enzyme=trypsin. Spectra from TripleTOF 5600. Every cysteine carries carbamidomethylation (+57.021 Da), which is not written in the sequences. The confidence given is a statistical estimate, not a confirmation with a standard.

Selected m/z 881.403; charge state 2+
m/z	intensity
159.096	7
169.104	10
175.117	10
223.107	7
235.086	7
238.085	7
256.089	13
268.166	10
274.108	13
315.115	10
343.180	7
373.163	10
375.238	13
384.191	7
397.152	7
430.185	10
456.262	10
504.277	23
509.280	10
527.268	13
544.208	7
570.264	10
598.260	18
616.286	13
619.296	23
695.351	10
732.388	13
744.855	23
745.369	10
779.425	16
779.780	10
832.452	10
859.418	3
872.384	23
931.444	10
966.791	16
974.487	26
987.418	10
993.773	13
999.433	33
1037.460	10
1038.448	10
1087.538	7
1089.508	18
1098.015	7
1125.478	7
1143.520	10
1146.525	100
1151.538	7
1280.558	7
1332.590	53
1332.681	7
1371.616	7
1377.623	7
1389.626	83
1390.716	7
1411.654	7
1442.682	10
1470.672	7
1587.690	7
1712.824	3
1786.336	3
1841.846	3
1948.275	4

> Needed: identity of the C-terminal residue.
Arginine (R)

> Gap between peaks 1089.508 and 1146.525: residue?
The match is glycine (G): gap 57.017, residue mass 57.021.

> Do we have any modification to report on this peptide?
Negative.

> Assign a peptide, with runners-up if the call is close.
DGTVGWGDQNIDETVR
Posterior probability: 99%
Other candidates: none found

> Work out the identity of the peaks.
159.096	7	?
169.104	10	?
175.117	10	y1
223.107	7	?
235.086	7	?
238.085	7	?
256.089	13	b3-H2O
268.166	10	?
274.108	13	b3
315.115	10	?
343.180	7	?
373.163	10	?
375.238	13	y3
384.191	7	?
397.152	7	?
430.185	10	b5
456.262	10	?
504.277	23	y4
509.280	10	?
527.268	13	?
544.208	7	?
570.264	10	?
598.260	18	b6-H2O
616.286	13	?
619.296	23	y5
695.351	10	?
732.388	13	y6
744.855	23	y13++
745.369	10	?
779.425	16	?
779.780	10	?
832.452	10	?
859.418	3	?
872.384	23	prec-H2O++
931.444	10	?
966.791	16	?
974.487	26	y8
987.418	10	?
993.773	13	?
999.433	33	?
1037.460	10	?
1038.448	10	?
1087.538	7	?
1089.508	18	y9
1098.015	7	?
1125.478	7	b11-H2O
1143.520	10	b11
1146.525	100	y10
1151.538	7	?
1280.558	7	?
1332.590	53	?
1332.681	7	?
1371.616	7	y12-H2O
1377.623	7	?
1389.626	83	y12
1390.716	7	?
1411.654	7	?
1442.682	10	?
1470.672	7	y13-H2O
1587.690	7	b15
1712.824	3	?
1786.336	3	?
1841.846	3	?
1948.275	4	?

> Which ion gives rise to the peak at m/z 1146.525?
Identity of m/z 1146.525: y10 - the last 10 residues (GDQNIDETVR), charge 1+.